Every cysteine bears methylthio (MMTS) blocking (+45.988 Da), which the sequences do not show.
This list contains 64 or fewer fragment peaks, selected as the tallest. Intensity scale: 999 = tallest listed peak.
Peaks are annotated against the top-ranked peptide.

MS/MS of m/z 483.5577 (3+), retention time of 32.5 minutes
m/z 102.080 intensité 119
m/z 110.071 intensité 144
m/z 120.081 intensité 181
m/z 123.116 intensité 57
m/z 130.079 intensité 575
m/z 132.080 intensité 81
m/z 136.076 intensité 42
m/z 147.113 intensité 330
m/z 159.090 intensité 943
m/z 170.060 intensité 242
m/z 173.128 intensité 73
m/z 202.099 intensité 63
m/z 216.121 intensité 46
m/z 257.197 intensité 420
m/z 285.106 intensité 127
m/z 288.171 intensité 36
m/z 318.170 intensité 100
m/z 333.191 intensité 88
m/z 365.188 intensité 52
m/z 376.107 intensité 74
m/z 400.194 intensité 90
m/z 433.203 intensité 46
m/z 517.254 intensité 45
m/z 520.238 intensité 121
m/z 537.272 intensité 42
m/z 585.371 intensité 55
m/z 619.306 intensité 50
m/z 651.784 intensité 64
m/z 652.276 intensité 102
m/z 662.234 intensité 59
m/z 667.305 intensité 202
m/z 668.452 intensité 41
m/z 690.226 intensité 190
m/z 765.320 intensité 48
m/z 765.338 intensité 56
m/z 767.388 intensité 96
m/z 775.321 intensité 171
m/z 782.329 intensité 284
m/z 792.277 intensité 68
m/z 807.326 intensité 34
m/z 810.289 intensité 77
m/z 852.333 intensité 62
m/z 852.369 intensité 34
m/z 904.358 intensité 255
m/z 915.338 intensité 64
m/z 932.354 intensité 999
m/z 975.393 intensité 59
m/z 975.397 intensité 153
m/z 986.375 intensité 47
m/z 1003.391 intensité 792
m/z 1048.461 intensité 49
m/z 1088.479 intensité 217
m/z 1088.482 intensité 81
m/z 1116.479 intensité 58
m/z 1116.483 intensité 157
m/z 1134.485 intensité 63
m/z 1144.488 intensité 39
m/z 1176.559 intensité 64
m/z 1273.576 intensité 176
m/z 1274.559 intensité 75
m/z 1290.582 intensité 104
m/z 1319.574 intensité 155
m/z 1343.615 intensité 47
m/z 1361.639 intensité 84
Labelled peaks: 147.113: y1 +K, 333.191: y2 +W, 520.238: y8(2+), 1176.559: y9 +H, 1290.582: y10 +N, 1361.639: y11 +A, 652.276: b6, 932.354: b8 +IE[Cation:Ca], 1003.391: b9 +A, 1116.479: b10 +I, 651.784: b11(2+) +W, 1273.576: y10-17, 1343.615: y11-18, 915.338: b8-17, 986.375: b9-17, 904.358: a8, 975.397: a9, 1088.479: a10, 110.071: H immonium, 159.090: W immonium
Top candidate: SANHQNIEAIWK, carrying a calcium ion in place of two protons (+37.947 Da) at an undetermined site
Estimated confidence: 0.90

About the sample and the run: Taxon: Acipenser baerii. The protease used was trypsin. Tandem mass spectra were obtained on Orbitrap Exploris 480.